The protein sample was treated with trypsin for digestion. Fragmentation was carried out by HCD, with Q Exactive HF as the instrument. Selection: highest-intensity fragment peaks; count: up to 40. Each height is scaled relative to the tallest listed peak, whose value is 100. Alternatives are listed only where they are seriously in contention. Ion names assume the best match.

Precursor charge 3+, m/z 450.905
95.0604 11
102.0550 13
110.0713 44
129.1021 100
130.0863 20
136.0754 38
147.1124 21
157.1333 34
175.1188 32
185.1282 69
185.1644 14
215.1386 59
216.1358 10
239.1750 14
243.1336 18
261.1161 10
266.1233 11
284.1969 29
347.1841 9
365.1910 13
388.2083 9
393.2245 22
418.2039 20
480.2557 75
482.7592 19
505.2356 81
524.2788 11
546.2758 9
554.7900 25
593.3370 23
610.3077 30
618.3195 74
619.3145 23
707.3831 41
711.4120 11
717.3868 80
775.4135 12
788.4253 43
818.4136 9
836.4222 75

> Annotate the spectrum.
175.1188 [y1] | 393.2245 [y3] | 480.2557 [y4] | 593.3370 [y5] | 707.3831 [y6] | 836.4222 [y7] | 482.7592 [y8 2+] | 554.7900 [y10 2+] | 619.3145 [y11 2+] | 243.1336 [b2] | 818.4136 [y7-H2O] | 546.2758 [y10-NH3 2+] | 610.3077 [y11-H2O 2+] | 215.1386 [a2] | 102.0550 [imm. E]

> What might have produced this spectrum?
* LEGSKENISFAR	99%
Probable co-eluting peptide: IAVLSGGER/2 at m/z 451.26, with 185.1282 [b2] | 284.1969 [b3] | 418.2039 [y4] | 505.2356 [y5] | 618.3195 [y6] | 717.3868 [y7] | 788.4253 [y8]